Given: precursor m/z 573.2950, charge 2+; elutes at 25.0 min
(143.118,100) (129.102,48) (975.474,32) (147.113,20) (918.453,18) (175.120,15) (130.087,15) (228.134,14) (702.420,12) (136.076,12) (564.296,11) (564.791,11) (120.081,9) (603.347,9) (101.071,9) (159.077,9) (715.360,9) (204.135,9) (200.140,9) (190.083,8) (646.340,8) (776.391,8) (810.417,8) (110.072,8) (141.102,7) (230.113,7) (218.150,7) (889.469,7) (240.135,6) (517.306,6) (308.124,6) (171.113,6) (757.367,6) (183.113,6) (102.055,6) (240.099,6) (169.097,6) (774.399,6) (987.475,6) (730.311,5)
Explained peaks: 147.113 y1 +K | 646.340 y5 | 774.399 y6 +Q | 918.453 y8 +GS | 975.474 y9 +G | 171.113 b1 +[Carbamidomethyl]-L | 228.134 b2 +G | 129.102 y1-H2O | 130.087 y1-NH3 | 757.367 y6-NH3 | 143.118 a1 | 200.140 a2 | 101.071 Q immonium | 102.055 E immonium
Interpretation: [Carbamidomethyl]-LGGSQEEQIK
Confidence: 0.70
Could also be: another sequence or form [0.30]
Measured neutral mass: 1144.575 Da

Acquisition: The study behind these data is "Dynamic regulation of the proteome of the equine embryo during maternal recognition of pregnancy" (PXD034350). Derived from Equus caballus. Sample details: material: embryo (conceptus). Proteolysis: trypsin. Fragmentation was carried out by HCD, with Q Exactive HF as the instrument.